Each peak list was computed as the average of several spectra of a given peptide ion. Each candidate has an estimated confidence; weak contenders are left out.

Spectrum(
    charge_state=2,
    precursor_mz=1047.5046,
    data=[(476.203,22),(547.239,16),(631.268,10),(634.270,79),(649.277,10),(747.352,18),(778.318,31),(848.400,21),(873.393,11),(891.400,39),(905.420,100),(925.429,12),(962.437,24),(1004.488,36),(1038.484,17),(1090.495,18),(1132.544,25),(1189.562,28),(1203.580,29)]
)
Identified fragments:
ion	m/z
y4+	476.203
y5+	547.239
y6+	634.270
y7+	747.352
y8+	848.400
y9+	905.420
y10+	1004.488
y11+	1132.544
y12+	1203.580
y18++	925.429
b6+	649.277
b7+	778.318
b8+	891.400
b9+	962.437
b10+	1090.495
b11+	1189.562
b6-H2O+	631.268
b8-H2O+	873.393
precursor-H2O++	1038.484
Leading candidate: MISTSEEIAQVGTISAN(+0.98)GER - 99%
Formula: C85H144N24O35S

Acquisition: Taxonomy: Zea mays. Fragmentation was done with CID.